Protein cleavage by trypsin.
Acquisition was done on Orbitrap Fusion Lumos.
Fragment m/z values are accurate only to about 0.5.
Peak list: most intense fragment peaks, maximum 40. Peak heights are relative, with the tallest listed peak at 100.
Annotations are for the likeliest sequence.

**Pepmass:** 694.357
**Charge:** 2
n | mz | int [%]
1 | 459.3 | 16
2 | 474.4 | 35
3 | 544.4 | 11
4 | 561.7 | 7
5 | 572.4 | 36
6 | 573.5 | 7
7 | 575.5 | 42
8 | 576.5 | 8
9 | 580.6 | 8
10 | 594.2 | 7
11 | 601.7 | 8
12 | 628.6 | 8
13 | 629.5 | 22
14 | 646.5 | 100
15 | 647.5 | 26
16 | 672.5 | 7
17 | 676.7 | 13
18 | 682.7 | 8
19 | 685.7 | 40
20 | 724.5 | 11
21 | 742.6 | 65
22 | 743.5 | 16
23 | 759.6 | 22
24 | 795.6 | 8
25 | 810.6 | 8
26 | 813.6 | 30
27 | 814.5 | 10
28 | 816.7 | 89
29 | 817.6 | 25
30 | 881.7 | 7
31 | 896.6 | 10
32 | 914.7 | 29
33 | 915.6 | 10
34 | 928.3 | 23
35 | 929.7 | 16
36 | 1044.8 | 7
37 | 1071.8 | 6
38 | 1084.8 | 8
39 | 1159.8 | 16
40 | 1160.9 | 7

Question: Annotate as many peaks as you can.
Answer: 459.3 [b4], 474.4 [y4], 544.4 [a5], 572.4 [b5], 573.5 [b5+i], 575.5 [y5], 576.5 [y5+i], 580.6 [y11(2+)], 629.5 [b6 or y6-NH3], 646.5 [y6], 647.5 [y6+i], 685.7 [parent-H2O(2+)], 724.5 [b7-H2O], 742.6 [b7], 743.5 [b7+i], 759.6 [y7], 795.6 [b8-H2O], 813.6 [b8], 814.5 [b8+i], 816.7 [y8], 817.6 [y8+i], 896.6 [b9-H2O], 914.7 [b9], 915.6 [b9+i], 929.7 [y9], 1044.8 [y10], 1084.8 [b11], 1159.8 [y11], 1160.9 [y11+i]

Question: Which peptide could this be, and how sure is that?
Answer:
#1 DIDDLGIATGLER (confident, 99%)